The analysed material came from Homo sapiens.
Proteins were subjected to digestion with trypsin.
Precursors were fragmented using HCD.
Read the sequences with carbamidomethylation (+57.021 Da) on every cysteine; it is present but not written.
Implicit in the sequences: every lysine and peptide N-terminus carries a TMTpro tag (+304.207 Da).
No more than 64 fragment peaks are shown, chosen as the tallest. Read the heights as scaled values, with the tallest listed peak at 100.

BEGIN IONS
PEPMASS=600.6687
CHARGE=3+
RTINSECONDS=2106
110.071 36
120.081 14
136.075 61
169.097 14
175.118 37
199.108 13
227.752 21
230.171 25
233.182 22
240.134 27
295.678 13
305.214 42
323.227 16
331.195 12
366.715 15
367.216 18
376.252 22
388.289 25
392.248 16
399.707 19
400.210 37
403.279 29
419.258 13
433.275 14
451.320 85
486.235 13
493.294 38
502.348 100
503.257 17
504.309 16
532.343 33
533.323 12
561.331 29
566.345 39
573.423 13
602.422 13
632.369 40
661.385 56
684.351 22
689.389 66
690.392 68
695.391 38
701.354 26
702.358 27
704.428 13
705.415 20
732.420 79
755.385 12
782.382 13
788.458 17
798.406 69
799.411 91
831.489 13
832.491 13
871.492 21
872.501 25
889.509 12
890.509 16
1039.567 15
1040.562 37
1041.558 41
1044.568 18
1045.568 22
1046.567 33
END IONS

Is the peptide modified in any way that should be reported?
Nope.

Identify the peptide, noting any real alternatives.
AQGAGVTLPPTPSGSR - almost certain, 99%

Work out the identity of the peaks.
175.118 -> y(1), 305.214 -> tag ion, 376.252 -> b(1), 399.707 -> y(8)(2+), 486.235 -> y(5)-NH3, 503.257 -> y(5), 504.309 -> b(2), 561.331 -> b(3), 632.369 -> b(4), 689.389 -> b(5), 701.354 -> y(7), 788.458 -> b(6), 798.406 -> y(8), 871.492 -> b(7)-H2O, 889.509 -> b(7)

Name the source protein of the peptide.
Pyridoxal-dependent decarboxylase domain-containing protein 1 (PDXDC1, Q6P996), residues 681 to 696.

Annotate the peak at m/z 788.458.
Ion: b(6). m/z: 788.458. Corresponds to the first 6 residues (AQGAGV), charge 1+.

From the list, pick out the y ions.
y1, y5, y7 and y8.

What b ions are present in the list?
b1, b2, b3, b4, b5, b6 and b7.